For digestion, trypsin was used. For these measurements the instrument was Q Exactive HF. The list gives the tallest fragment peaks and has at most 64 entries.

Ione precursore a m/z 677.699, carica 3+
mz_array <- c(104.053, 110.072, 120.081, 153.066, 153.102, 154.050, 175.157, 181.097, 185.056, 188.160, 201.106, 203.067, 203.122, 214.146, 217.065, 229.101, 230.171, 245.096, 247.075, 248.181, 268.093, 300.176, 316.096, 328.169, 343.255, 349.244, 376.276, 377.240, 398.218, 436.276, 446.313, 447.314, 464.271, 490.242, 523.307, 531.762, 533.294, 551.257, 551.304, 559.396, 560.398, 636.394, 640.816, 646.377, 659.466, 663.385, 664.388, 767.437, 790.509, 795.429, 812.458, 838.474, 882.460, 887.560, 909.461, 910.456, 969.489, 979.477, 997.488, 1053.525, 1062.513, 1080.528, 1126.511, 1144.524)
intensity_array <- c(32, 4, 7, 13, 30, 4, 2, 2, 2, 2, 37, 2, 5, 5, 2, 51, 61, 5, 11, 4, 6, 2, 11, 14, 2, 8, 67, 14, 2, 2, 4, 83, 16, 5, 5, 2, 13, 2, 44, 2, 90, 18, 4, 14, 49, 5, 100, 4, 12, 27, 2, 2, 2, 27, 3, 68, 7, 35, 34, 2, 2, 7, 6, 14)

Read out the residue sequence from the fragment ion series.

The 3+ precursor ion, m/z 677.699, has neutral mass 2030.075 Da.

Stepping through the y ions from the C-terminus, beginning from water plus a proton (19.018):
y1 376.276: +357.258 = K(+229.16)
y2 447.314: +71.038 = A
y3 560.398: +113.084 = L/I
y4 659.466: +99.068 = V
y5 790.509: +131.043 = M
y6 887.560: +97.051 = P
Taking the last y ion from MH+ leaves 1143.52 = a gap that this step does not resolve

b ions, from the N-terminus, starting at a proton (1.007):
b1 377.240: +376.233 = F with the terminal +229.16
b2 464.271: +87.031 = S
b3 551.304: +87.033 = S
b4 664.388: +113.084 = L/I
b5 795.429: +131.041 = M
b6 910.456: +115.027 = D
b7 997.488: +87.032 = S
b8 1144.524: +147.036 = M(+15.99)

matched_peptide = [TMT6plex]-FSSLMDSM[Oxidation]PMVLAK[TMT6plex]; calculated_mass = 2030.066 Da. These steps cannot tell L from I.

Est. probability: 0.99
Peaks accounted for: 104.053 -> imm(M) | 120.081 -> imm(F) | 185.056 -> internal DS-H2O | 201.106 -> internal PM-CO | 203.067 -> internal DS | 229.101 -> internal PM | 230.171 -> whole tag | 245.096 -> internal M[Oxidation]P | 247.075 -> internal MD | 328.169 -> internal PMV | 349.244 -> a1 | 376.276 -> y1 | 377.240 -> b1 | 436.276 -> a2 | 447.314 -> y2 | 464.271 -> b2 | 523.307 -> a3 | 533.294 -> b3-H2O | 551.304 -> b3 | 560.398 -> y3 | 636.394 -> a4 | 646.377 -> b4-H2O | 659.466 -> y4 | 664.388 -> b4 | 767.437 -> a5 | 790.509 -> y5 | 795.429 -> b5 | 882.460 -> a6 | 887.560 -> y6 | 910.456 -> b6 | 969.489 -> a7 | 979.477 -> b7-H2O | 997.488 -> b7 | 1080.528 -> b8-CH4SO | 1126.511 -> b8-H2O | 1144.524 -> b8